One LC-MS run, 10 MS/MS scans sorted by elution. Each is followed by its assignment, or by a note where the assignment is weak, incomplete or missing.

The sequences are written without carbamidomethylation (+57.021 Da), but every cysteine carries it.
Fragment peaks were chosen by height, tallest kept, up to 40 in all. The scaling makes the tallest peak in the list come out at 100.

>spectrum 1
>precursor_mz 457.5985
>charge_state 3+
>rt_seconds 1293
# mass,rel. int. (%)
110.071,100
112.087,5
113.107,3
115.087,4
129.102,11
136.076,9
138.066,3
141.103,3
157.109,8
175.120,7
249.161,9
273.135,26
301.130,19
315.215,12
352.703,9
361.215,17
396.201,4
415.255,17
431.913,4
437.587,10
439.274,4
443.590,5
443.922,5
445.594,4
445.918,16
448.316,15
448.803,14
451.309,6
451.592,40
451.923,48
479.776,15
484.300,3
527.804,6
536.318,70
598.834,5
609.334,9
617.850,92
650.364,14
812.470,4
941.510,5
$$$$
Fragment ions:
- 112.087: Imm-R-17
- 157.109: y1-18
- 175.120: y1
- 352.703: y5-17^2+
- 361.215: y5^2+
- 451.592: p-18^3+
- 451.923: p-17^3+
- 598.834: b10^2+
- 650.364: b6
Suggested sequence: RIAPPDRRFSR (60%); else anything else (40%)

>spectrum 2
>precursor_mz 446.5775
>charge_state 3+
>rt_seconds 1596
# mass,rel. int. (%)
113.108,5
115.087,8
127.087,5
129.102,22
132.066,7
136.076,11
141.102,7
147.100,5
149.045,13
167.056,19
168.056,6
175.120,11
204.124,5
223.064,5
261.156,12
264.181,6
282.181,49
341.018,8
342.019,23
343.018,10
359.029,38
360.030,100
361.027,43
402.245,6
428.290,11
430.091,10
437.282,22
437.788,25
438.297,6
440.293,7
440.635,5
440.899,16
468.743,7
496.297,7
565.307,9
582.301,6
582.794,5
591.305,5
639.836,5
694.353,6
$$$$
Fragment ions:
- 136.076: Imm-Y
- 175.120: y1
- 402.245: y3
- 440.899: p-17^3+
- 468.743: b7^2+
- 496.297: b4-17
- 565.307: y4
- 582.301: b9^2+
- 582.794: y9-17^2+
- 591.305: y9^2+
- 694.353: y5
Suggested sequence: RTRVMEYINR (99%)
Modified residues: none
Formula: C56H96N20O16S
Precursor error: +5.4 ppm
Bonds covered: 5 of 9
Protein: Clathrin heavy chain 1 (CLTC, Q00610)
Protein positions: 1037-1046

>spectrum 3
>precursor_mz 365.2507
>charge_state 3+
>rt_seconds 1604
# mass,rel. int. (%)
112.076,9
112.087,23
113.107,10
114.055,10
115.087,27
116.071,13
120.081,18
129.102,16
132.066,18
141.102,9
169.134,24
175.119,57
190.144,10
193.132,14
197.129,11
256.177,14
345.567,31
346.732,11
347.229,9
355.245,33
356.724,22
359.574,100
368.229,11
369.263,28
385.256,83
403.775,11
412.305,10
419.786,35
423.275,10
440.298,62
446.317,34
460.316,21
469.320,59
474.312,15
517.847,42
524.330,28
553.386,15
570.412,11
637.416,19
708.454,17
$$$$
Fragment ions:
- 112.087: Imm-R-17
- 175.119: y1
- 193.132: y3^2+
- 256.177: b2
- 346.732: b6-17^2+
- 355.245: b6^2+
- 359.574: p-17^3+
- 368.229: y3-17
- 369.263: b3
- 385.256: y3
- 403.775: b7^2+
- 412.305: a4
- 419.786: y7^2+
- 423.275: b4-17
- 440.298: b4
- 460.316: b8^2+
- 469.320: y8^2+
- 524.330: y4-17
- 553.386: b5
- 637.416: y5-17
- 708.454: y6-17
Suggested sequence: RVIAIRPIR (99%)
Modified residues: none
Formula: C49H92N18O10
Precursor error: +5.4 ppm
Bonds covered: 8 of 8
Protein: Lon protease homolog 2, peroxisomal (LONP2, Q86WA8)
Protein positions: 241-249

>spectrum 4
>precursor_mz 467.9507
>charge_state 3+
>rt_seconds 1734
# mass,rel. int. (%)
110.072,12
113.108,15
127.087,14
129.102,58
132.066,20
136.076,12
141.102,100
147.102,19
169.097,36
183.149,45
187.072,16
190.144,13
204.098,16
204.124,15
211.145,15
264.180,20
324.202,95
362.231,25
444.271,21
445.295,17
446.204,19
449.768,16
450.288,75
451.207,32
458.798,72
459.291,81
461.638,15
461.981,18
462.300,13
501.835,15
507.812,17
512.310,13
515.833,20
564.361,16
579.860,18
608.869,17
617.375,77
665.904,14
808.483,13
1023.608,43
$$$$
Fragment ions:
- 110.072: Imm-H
- 141.102: a2
- 169.097: b2
- 187.072: y2-17
- 204.098: y2
- 444.271: y12^3+
- 512.310: y9^2+
- 608.869: y11-17^2+
- 617.375: y11^2+
- 665.904: y12^2+
- 808.483: y7
- 1023.608: y9
Suggested sequence: APPISKVRVHIQG (90%)
Modified residues: none
Formula: C63H108N20O16
Precursor error: +3.6 ppm
Bonds covered: 5 of 12
Protein: Protein AHNAK2 (AHNAK2, Q8IVF2)
Protein positions: 5457-5469

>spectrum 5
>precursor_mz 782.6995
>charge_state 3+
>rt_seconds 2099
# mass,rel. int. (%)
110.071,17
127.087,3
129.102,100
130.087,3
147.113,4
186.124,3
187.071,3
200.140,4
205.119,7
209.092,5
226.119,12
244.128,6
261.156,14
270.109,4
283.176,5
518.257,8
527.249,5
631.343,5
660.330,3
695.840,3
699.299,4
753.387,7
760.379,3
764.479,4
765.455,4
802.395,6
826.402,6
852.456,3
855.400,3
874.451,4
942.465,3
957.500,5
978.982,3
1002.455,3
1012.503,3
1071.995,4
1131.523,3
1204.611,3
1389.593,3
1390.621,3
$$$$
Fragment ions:
- 205.119: y2
- 957.500: y9
- 1002.455: b9
- 1389.593: b12
Suggested sequence: LKQDMGEEAEEEPQKVNGEVS (60%); else anything else (40%)

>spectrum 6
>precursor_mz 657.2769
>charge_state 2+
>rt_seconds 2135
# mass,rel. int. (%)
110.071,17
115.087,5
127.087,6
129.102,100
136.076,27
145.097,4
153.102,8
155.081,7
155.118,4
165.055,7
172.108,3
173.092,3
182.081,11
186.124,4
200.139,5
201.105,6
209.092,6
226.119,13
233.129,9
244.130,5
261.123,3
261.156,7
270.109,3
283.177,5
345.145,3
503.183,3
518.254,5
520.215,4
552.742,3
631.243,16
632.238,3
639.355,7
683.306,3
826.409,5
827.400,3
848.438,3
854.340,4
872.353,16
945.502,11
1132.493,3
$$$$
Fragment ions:
- 110.071: Imm-H
- 136.076: Imm-Y
- 182.081: y1
- 345.145: y2
- 503.183: b4
- 631.243: b5
- 683.306: y6
- 854.340: b8-18
- 872.353: b8
Suggested sequence: YSDHQPSGPYY (99%)
Modified residues: none
Formula: C60H76N14O20
Precursor error: +2.4 ppm
Bonds covered: 5 of 10
Protein: Transcription factor SOX-10 (SOX10, P56693)
Protein positions: 402-412

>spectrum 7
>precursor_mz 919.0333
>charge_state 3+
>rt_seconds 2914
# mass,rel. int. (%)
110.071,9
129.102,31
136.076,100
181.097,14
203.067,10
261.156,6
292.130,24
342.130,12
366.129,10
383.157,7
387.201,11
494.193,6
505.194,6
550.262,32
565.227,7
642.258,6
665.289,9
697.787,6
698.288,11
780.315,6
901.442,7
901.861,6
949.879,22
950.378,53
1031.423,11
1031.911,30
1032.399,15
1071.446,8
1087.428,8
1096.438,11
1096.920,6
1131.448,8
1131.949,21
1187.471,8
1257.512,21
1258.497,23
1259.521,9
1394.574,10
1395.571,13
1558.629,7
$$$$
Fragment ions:
- 110.071: Imm-H
- 136.076: Imm-Y
- 203.067: b2
- 292.130: int. YQ
- 342.130: int. PDE
- 366.129: b3
- 387.201: y3
- 494.193: b4
- 505.194: int. EYPD
- 550.262: y4
- 565.227: b5
- 642.258: int. PDEYH
- 665.289: y5
- 697.787: y11^2+
- 780.315: y6
- 949.879: y15^2+
- 1031.423: y16^2+
- 1071.446: y8
- 1087.428: y17-17^2+
- 1131.448: y18^2+
- 1131.949: y18^2+ iso1
- 1257.512: y10
- 1394.574: y11
- 1395.571: y11 iso1
Suggested sequence: SDYQAEYPDEYHGEYQDDYPRD (99%)
Modified residues: none
Formula: C120H155N29O47
Precursor error: +5.5 ppm
Bonds covered: 13 of 21
Protein: Calponin-3 (CNN3, Q15417)
Protein positions: 298-319

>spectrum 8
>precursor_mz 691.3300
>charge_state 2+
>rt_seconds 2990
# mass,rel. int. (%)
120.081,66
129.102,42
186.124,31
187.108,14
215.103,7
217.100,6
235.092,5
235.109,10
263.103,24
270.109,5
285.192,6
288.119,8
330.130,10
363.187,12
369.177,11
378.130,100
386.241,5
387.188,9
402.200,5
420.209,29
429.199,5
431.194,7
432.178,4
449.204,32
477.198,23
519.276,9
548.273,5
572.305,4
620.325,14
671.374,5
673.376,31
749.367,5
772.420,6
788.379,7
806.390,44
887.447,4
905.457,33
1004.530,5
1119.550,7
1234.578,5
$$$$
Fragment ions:
- 120.081: Imm-F
- 186.124: int. GK
- 187.108: int. DV-28
- 215.103: int. DV
- 235.092: y2
- 235.109: a2
- 263.103: b2
- 270.109: int. GET-18
- 285.192: int. VGK
- 288.119: int. GET
- 330.130: int. DDV
- 363.187: y3
- 378.130: b3
- 386.241: int. TVGK
- 387.188: int. VGET
- 402.200: y4-18
- 420.209: y4
- 429.199: int. DDVV
- 449.204: a4
- 477.198: b4
- 519.276: y5
- 620.325: y6
- 749.367: y7
- 788.379: y8-18
- 806.390: y8
- 887.447: y9-18
- 905.457: y9
- 1004.530: y10
- 1119.550: y11
- 1234.578: y12
Suggested sequence: FDDVVGETVGKTD (99%)
Modified residues: none
Formula: C59H92N14O24
Precursor error: +3.3 ppm
Bonds covered: 11 of 12
Protein: Microtubule-associated protein 4 (MAP4, P27816)
Protein positions: 34-46

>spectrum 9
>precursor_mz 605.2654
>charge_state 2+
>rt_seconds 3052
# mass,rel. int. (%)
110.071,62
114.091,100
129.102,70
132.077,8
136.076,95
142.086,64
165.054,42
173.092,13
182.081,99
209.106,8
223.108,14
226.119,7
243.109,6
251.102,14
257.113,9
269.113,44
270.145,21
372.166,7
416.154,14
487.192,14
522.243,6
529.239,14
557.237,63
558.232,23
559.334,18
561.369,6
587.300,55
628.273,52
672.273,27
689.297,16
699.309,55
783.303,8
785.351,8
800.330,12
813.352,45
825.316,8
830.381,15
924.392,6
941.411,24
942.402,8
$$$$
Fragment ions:
- 110.071: Imm-H
- 114.091: a1
- 136.076: Imm-Y
- 142.086: b1
- 182.081: y1
- 243.109: int. NQ
- 251.102: y2-18
- 257.113: b2
- 269.113: y2
- 372.166: int. YHA
- 416.154: int. DYH
- 487.192: int. DYHA
- 529.239: a4
- 557.237: b4
- 628.273: b5
- 699.309: b6
- 813.352: b7
- 924.392: b8-17
- 941.411: b8
Suggested sequence: (ac)-VDYHAANQSY (99%)
Modified residues: acetylation on the N-terminus
Formula: C53H72N14O19
Precursor error: +5.3 ppm
Bonds covered: 8 of 9
Protein: Alpha-actinin-4 (ACTN4, O43707)
Protein positions: 2-11

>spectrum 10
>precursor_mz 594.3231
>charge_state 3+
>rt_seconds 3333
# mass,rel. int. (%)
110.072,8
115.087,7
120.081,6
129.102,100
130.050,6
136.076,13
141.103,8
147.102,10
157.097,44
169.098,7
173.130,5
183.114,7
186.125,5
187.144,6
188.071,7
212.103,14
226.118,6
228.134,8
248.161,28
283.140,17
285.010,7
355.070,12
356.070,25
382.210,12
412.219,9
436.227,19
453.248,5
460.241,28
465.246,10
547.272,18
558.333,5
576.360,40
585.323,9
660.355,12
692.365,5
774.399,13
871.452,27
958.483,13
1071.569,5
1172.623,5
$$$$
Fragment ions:
- 129.102: a2
- 141.103: int. AP-28
- 157.097: b2
- 169.098: int. AP
- 212.103: int. PN
- 228.134: b3
- 248.161: y2
- 283.140: int. PAN
- 382.210: int. PANV
- 412.219: int. LSPN
- 436.227: y8^2+
- 460.241: y4
- 547.272: y5
- 660.355: y6
- 774.399: y7
- 871.452: y8
- 958.483: y9
- 1071.569: y10
- 1172.623: y11
Suggested sequence: GVAPANVTLSPNLSPDTK (99%)
Modified residues: none
Formula: C77H129N21O27
Precursor error: +6.1 ppm
Bonds covered: 11 of 17
Protein: FERM, ARHGEF and pleckstrin domain-containing protein 1 (FARP1, Q9Y4F1)
Protein positions: 490-507

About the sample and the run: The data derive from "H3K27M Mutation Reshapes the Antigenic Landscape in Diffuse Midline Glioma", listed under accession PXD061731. The sample comes from Homo sapiens. Recorded for this sample: strain: BT245; material: cells; genotype: H3K27M knockout (mutant H3F3A allele disrupted); health: diffuse midline glioma, H3K27-altered; treatment: untreated; medium: tumour stem medium; extract: HLA class I immunoprecipitation (W6/32). The peptides went into the measurement without being digested by a protease. Acquisition details: instrument Orbitrap Exploris 480, fragmentation HCD.